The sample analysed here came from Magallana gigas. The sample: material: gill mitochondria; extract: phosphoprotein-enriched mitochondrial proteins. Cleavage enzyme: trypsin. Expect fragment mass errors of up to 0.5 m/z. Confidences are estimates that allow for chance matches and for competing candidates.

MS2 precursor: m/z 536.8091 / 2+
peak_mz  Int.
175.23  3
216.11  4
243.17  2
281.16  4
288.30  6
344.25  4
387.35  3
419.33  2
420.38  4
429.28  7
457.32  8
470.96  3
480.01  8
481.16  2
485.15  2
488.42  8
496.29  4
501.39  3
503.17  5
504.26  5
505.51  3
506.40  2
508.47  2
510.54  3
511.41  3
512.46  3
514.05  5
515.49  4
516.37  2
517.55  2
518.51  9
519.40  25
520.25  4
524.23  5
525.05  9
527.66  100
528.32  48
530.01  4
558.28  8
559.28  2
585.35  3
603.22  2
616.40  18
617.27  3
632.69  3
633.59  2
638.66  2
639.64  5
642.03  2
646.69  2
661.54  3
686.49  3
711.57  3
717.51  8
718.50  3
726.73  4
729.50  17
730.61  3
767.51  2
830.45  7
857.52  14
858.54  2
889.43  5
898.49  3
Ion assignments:
mz,ion
175.23,y1
216.11,b2
288.30,y2
344.25,b3
387.35,y3
457.32,b4
480.01,y8^2
488.42,y4
527.66,precursor-18^2
585.35,b5
616.40,y5
617.27,y5 M+1
686.49,b6
711.57,y6-18
729.50,y6
730.61,y6 M+1
767.51,b7-18
857.52,y7
858.54,y7 M+1
898.49,b8
Best match: NTQIQTVIR (prob. 0.98)
Molecular formula: C45H81N15O15
Theoretical neutral mass: 1071.6037 Da
Precursor error: -0.0 ppm
Share of listed intensity explained: 48%
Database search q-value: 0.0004